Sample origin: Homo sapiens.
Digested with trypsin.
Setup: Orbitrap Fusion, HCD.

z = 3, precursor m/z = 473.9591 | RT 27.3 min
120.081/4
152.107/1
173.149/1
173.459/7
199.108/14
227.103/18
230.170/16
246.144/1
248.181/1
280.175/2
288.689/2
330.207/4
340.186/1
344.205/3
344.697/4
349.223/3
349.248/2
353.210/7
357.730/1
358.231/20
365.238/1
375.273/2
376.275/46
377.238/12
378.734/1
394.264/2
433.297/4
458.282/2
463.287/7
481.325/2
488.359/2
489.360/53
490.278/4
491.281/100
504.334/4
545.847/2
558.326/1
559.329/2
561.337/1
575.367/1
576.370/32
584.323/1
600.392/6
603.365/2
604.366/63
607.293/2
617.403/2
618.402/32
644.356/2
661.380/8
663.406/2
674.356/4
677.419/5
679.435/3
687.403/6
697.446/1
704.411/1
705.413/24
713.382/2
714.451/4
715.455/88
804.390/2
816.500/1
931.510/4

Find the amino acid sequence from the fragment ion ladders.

The neutral mass is 1418.855 Da for the 3+ precursor at m/z 473.9591.

y ladder, read from the C-terminal end, beginning with water plus a proton (19.018):
y1 376.275: +357.257 = K(+229.16)
y2 489.360: +113.085 = L/I
y3 618.402: +129.042 = E
y4 715.455: +97.053 = P
y5 816.500: +101.045 = T
Between the last y ion and the whole peptide (MH+): 603.36 = a gap of unknown composition

b ladder, starting at 1.007 for a proton, read from the N-terminus:
b1 377.238: +376.231 = F with the terminal +229.16
b2 491.281: +114.043 = N
b3 604.366: +113.085 = L/I
b4 705.413: +101.047 = T
b6 931.510: +226.097 = possibly E + P
Subtracting water and the last b ion from MH+: 470.34 = possibly K(+229.16) + L/I

Record: peptide (+229.16)-FNITPEIK(+229.16), matched; mass 1418.854 Da, calculated. Telling L from I takes more than these masses.

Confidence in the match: very strong
Fragment matches:
y1: 376.275
y2: 489.360
y3: 618.402
y4: 715.455
y4^2: 358.231
y5: 816.500
b1: 377.238
b2: 491.281
b3: 604.366
b4: 705.413
b6: 931.510
y3-H2O: 600.392
y4-H2O: 697.446
y4-H2O^2: 349.223
b4-H2O: 687.403
a2: 463.287
a3: 576.370
a4: 677.419
internal TP: 199.108
internal PE: 227.103
internal PEI: 340.186
immonium F: 120.081
whole tag: 230.170